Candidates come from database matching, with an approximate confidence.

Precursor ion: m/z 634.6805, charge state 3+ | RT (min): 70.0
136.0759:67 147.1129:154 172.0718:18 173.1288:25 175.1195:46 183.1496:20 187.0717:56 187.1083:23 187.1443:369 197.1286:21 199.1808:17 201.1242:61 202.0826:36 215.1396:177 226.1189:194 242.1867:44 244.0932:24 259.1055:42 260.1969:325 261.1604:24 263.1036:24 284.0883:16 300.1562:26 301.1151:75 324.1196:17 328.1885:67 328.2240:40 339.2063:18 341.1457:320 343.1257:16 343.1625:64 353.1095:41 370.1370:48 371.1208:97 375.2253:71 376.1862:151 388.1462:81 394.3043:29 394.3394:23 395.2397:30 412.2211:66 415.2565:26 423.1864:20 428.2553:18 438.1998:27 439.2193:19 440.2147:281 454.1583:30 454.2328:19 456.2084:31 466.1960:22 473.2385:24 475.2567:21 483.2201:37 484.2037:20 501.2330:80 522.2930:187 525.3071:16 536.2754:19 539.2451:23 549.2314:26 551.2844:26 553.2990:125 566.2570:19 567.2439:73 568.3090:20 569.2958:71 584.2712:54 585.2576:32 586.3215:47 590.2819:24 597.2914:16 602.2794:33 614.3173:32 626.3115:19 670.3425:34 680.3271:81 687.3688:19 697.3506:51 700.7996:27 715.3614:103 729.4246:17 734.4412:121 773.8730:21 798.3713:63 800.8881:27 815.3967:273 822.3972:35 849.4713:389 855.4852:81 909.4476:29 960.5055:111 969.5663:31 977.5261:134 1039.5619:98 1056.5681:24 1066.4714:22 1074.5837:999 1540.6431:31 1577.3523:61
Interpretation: TLISNGEIPQDVIFDIK (confidence 99%)
Calculated monoisotopic mass: 1901.0146 Da
Mass error: +2.7 ppm
Bond coverage: 14 of 16
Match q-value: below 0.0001
Source protein: Transcription termination/antitermination protein NusG (nusG, A0A0B7GX15)
Position in protein: 24-40
Measured neutral mass: 1901.020 Da
Peak identities:
1074.5837 y9
849.4713 y7
187.1443 a2
260.1969 y2
341.1457 PQD internal
440.2147 PQDV internal
226.1189 PQ internal
522.2930 y4
215.1396 b2
147.1129 y1
376.1862 IFD internal
977.5261 y8
553.2990 PQDVI internal
734.4412 y6
960.5055 y8-NH3
715.3614 b7
388.1462 SNGE internal
301.1151 NGE internal
375.2253 y3
569.2958 b6-NH3
328.1885 DVI internal
343.1625 QDV internal
201.1242 IS internal
187.0717 GE internal
697.3506 b7-H2O
586.3215 b6
242.1867 y2-H2O
259.1055 SNG internal
328.2240 b3
202.0826 SN internal
300.1562 GEI internal
415.2565 b4
173.1288 IS-CO internal
263.1036 FD internal
244.0932 QD internal
261.1604 IF internal
1056.5681 y9-H2O
475.2567 DVIF internal
197.1286 b2-H2O
568.3090 b6-H2O
687.3688 y12^2+
454.2328 IPQD internal
172.0718 NG internal

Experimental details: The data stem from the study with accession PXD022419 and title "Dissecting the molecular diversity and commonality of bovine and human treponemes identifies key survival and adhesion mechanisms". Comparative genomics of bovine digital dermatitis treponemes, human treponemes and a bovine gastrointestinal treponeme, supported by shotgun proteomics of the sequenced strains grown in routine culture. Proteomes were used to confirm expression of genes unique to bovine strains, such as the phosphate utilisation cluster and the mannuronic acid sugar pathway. Experimental condition: organism: Treponema phagedenis; material: cell pellet. The digest was prepared with trypsin. Measured on Q Exactive.